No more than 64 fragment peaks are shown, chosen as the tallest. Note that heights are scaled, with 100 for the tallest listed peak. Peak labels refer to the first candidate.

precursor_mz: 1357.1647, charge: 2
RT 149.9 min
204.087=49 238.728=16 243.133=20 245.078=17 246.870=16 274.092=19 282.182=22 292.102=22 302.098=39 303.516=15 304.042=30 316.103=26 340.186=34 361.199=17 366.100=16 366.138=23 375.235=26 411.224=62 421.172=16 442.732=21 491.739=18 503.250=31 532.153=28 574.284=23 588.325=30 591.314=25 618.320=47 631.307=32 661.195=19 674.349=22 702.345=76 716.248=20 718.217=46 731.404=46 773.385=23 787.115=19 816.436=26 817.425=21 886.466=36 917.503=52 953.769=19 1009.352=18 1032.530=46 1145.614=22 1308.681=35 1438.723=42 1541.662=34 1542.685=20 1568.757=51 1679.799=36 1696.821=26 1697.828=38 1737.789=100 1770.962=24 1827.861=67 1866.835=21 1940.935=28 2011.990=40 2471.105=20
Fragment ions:
ion	m/z
y(3) +SLR	375.24
y(5) +NE	618.32
y(6) +I	731.40
y(8) +SV	917.50
y(9) +D	1032.53
y(10) +L	1145.61
y(11) +Y	1308.68
y(13) +ME	1568.76
y(14) +Q	1696.82
y(15) +M	1827.86
y(16) +L	1940.94
y(17) +A	2011.99
b(3) +API	282.18
b(4) +E	411.22
b(5) +Y	574.28
b(6) +Q	702.35
b(7) +A	773.39
b(8) +L	886.47
y(14)-NH3	1679.80
b(16)-NH3	1866.84
a(6)	674.35
int IE	243.13
int PIE	340.19
int EYQ	421.17
int PIEY	503.25
int PIEYQ	631.31
y(14) 13C	1697.83
Peptide: APIEYQALMQMEYLDSVINESLR (prob. 0.99)
Modifications: none; Monoisotopic mass: 2712.3139 Da; Error: +0.4 ppm; Measured neutral mass: 2712.315 Da; Order not shown by the fragments: A1-I3, M11-E12, S16-V17, N19-E20, S21-R23

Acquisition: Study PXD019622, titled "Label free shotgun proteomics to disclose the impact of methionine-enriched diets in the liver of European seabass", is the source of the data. The sample under study is from Dicentrarchus labrax. Conditions of this sample: material: liver; time: 85 days of feeding. The enzyme used for digestion was trypsin. These spectra were measured on Q Exactive.